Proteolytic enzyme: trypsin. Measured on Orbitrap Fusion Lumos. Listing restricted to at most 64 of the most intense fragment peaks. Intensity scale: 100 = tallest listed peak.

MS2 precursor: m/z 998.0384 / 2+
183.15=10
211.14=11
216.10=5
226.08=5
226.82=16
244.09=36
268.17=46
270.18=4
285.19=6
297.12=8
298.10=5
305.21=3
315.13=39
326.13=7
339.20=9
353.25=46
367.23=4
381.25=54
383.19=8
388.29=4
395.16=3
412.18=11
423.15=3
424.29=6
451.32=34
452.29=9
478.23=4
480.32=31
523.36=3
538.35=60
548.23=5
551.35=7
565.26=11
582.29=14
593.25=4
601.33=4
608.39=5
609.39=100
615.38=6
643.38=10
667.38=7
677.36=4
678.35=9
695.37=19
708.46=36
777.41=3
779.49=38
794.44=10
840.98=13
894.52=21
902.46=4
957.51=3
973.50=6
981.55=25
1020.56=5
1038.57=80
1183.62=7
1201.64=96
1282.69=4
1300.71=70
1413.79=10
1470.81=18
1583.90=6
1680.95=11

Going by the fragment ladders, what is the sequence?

In neutral form, the 2+ precursor at m/z 998.0384 has a mass of 1994.062 Da.

Stepping through the y ions from the C-terminus, beginning from water plus a proton (19.018):
y1 451.32: +432.30 = K(+304.21)
y2 538.35: +87.03 = S
y3 609.39: +71.04 = A
y4 708.46: +99.07 = V
y5 779.49: +71.03 = A
y6 894.52: +115.03 = D
y7 981.55: +87.03 = S
y8 1038.57: +57.02 = G
y9 1201.64: +163.07 = Y
y10 1300.71: +99.07 = V
y11 1413.79: +113.08 = L/I
y12 1470.81: +57.02 = G
y13 1583.90: +113.09 = L/I
y14 1680.95: +97.05 = P
The gap from the last y ion to the whole peptide (MH+) is 314.12, which corresponds to maybe Q + W; order not shown

From the N-terminus, the b series, with one proton (1.007) as its origin:
b2 244.09: +243.08 = maybe D + Q, or E + N, or G + W; order not shown
b3 315.13: +71.04 = A
b4 412.18: +97.05 = P
b6 582.29: +170.11 = maybe A + V, or G + L/I; order not shown
b7 695.37: +113.08 = L/I
b8 794.44: +99.07 = V
b9 957.51: +163.07 = Y

The steps fix <gap 243.08>APLGLVYGSDAVASK(tmtpro), where a mass stands for residues that they leave open. Mass does not tell L from I, so L stands for either.

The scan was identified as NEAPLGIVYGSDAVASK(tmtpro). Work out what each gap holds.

243.08: NE, 243.086 by calculation
The whole peptide comes to 1994.065 Da, against 1994.062 measured.

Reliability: 99%
Peak assignments: [(183.15, "PL-CO internal"), (211.14, "PL internal"), (216.10, "a2"), (226.08, "b2-H2O"), (244.09, "b2"), (268.17, "PLG internal"), (270.18, "GIV internal"), (297.12, "b3-H2O"), (298.10, "b3-NH3"), (305.21, "tag ion"), (315.13, "b3"), (339.20, "APLG internal"), (381.25, "PLGI internal"), (395.16, "b4-NH3"), (412.18, "b4"), (423.15, "YGSD internal"), (451.32, "y1"), (480.32, "PLGIV internal"), (538.35, "y2"), (565.26, "b6-NH3"), (582.29, "b6"), (601.33, "y9++"), (609.39, "y3"), (643.38, "PLGIVY internal"), (667.38, "a7"), (677.36, "b7-H2O"), (678.35, "b7-NH3"), (695.37, "b7"), (708.46, "y4"), (777.41, "b8-NH3"), (779.49, "y5"), (794.44, "b8"), (840.98, "y14++"), (894.52, "y6"), (957.51, "b9"), (981.55, "y7"), (1020.56, "y8-H2O"), (1038.57, "y8"), (1183.62, "y9-H2O"), (1201.64, "y9"), (1282.69, "y10-H2O"), (1300.71, "y10"), (1413.79, "y11"), (1470.81, "y12"), (1583.90, "y13"), (1680.95, "y14")]